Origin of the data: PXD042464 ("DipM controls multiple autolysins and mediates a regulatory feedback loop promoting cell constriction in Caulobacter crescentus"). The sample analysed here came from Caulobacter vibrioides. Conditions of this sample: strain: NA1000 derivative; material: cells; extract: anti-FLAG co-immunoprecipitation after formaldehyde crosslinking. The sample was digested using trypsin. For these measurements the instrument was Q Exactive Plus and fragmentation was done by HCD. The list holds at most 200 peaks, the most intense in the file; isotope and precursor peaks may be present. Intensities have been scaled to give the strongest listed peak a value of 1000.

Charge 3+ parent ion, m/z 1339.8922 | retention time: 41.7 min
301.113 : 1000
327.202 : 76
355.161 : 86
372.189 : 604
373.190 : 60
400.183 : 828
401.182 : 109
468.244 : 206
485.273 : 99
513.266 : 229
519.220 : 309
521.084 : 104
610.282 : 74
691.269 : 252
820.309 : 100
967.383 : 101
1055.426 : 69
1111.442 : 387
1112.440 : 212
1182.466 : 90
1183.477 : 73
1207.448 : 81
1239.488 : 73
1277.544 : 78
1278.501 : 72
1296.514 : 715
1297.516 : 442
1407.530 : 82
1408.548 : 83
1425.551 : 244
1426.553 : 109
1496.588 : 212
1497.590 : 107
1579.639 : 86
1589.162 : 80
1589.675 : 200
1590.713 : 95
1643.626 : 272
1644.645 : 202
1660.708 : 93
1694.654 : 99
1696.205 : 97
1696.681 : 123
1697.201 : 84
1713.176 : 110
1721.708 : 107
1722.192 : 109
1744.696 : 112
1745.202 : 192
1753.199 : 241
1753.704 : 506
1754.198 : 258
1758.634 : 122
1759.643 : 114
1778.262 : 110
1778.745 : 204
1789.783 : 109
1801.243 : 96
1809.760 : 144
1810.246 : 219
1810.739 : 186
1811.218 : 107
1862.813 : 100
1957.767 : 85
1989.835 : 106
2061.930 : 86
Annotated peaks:
301.113: b3
327.202: int(NVI)
372.189: a4
373.190: a4 13C
400.183: b4
485.273: a5
513.266: b5
519.220: y4
610.282: b6-NH3
691.269: y6
820.309: y7
967.383: y8
1111.442: y10
1112.440: y10 13C
1182.466: y11
1183.477: y11 13C
1239.488: y12
1278.501: y13-H2O
1296.514: y13
1297.516: y13 13C
1407.530: y14-H2O
1425.551: y14
1426.553: y14 13C
1496.588: y15
1497.590: y15 13C
1579.639: y30-H2O²⁺
1643.626: y16
1694.654: y17-CH4SO
1744.696: y33-NH3²⁺
1745.202: y33-NH3²⁺ 13C
1753.199: y33²⁺
1753.704: y33²⁺ 13C
1754.198: y33²⁺ 13C2
1758.634: y17
1759.643: y17 13C
1789.783: b16
1801.243: y34-NH3²⁺
1809.760: y34²⁺
1957.767: y19
Candidate sequences:
* GENVINSQFEEDRAAEAEAAQDM[+15.9949]AEGGAGSFEGDHYEA | strong
Modified residues: oxidation on M23
Chemical formula: C165H241N47O69S
Monoisotopic mass: 4016.6515 Da
Precursor error: +0.8 ppm
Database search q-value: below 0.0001
From protein: Large ribosomal subunit protein bL9 (rplI, B8GVN4)
Position in protein: 157-194
Protein's organism: Caulobacter vibrioides
Neutral mass: 4016.655 Da
Residues the ladder does not order: G1-N3, N6-E16, A17-A19, A20-Q21, G29-S30, G33-D34, H35-A38